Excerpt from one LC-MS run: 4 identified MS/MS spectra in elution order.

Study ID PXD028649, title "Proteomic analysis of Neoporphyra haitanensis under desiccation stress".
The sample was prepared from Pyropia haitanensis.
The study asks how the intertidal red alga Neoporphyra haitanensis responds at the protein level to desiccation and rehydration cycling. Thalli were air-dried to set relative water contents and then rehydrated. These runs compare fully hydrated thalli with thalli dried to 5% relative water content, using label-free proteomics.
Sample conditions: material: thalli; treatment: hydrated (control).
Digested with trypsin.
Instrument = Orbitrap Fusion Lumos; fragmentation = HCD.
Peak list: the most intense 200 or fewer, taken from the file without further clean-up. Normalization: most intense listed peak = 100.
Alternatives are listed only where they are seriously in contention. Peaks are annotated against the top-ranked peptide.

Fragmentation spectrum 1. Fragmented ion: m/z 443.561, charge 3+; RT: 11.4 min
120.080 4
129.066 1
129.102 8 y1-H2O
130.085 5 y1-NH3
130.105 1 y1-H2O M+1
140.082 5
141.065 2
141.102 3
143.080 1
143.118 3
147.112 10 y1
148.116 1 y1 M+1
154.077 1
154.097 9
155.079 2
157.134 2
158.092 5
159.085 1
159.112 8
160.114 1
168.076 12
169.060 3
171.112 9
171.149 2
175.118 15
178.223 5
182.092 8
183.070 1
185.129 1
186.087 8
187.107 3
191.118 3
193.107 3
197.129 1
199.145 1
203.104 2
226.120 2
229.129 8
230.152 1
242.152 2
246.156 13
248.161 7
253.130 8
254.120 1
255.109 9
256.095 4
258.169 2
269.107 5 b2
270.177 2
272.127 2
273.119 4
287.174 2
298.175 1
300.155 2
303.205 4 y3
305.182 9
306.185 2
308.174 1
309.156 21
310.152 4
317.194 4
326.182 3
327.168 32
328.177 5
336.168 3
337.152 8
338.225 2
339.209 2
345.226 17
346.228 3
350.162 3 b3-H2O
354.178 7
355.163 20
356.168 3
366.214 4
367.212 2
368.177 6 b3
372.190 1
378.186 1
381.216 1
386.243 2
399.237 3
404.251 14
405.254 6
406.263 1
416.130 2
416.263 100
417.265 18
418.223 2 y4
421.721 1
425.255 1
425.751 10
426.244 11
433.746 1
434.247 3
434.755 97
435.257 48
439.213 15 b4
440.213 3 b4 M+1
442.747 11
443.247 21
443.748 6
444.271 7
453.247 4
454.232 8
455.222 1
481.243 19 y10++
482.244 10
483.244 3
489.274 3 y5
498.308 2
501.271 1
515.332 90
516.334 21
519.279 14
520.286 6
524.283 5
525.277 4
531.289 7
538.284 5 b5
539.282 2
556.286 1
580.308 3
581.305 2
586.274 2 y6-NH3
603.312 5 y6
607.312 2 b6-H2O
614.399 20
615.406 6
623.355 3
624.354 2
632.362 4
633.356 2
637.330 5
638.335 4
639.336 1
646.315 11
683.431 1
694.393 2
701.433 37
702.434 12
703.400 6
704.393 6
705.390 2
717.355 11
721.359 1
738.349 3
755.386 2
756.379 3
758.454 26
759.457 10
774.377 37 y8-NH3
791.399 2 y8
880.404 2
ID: HMVAVSTNADGVK (prob. 0.90)

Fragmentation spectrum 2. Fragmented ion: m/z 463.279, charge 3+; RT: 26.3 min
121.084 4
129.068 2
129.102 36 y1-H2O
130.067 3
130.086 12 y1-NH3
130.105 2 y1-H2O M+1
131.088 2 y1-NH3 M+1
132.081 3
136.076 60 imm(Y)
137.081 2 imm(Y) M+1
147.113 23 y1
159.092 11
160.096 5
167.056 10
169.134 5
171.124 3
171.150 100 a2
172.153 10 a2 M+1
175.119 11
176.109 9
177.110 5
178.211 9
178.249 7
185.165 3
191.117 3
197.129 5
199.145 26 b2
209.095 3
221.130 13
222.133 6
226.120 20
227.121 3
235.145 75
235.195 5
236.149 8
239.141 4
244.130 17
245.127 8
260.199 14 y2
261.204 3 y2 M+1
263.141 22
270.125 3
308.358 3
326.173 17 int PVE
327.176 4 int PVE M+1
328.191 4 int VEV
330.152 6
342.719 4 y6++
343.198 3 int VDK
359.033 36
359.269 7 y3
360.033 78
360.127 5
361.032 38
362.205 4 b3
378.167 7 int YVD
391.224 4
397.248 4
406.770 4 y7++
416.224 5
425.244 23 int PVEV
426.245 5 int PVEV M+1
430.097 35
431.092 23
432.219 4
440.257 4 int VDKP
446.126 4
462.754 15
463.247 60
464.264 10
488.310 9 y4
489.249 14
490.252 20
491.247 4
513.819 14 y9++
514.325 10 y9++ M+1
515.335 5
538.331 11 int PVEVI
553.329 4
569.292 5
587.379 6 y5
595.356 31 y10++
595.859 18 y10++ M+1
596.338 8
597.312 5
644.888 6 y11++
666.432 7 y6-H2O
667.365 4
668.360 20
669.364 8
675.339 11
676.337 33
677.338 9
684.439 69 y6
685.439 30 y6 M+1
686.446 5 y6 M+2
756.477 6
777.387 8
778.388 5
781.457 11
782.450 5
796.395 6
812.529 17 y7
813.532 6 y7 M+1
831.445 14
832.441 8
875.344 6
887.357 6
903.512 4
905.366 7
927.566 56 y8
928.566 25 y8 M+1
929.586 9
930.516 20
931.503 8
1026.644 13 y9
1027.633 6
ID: VVYVDKPVEVIK (prob. 0.99)

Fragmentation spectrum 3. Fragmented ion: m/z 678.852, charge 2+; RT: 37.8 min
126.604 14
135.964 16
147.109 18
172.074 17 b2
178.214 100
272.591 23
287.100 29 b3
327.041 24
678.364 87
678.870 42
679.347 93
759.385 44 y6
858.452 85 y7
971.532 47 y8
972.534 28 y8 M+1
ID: NGDVIVIEMNPR (prob. 0.90)

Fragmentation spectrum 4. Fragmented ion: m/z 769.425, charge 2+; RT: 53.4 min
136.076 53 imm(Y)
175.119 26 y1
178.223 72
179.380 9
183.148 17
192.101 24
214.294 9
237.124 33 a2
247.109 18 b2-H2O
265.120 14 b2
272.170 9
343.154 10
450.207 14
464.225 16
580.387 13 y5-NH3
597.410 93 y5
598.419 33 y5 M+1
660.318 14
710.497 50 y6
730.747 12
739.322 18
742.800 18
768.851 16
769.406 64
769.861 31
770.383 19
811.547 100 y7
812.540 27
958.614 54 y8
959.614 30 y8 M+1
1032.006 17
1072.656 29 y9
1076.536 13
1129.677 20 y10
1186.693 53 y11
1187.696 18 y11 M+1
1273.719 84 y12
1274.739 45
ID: YTSGGNFTLPLVIR (prob. 0.99)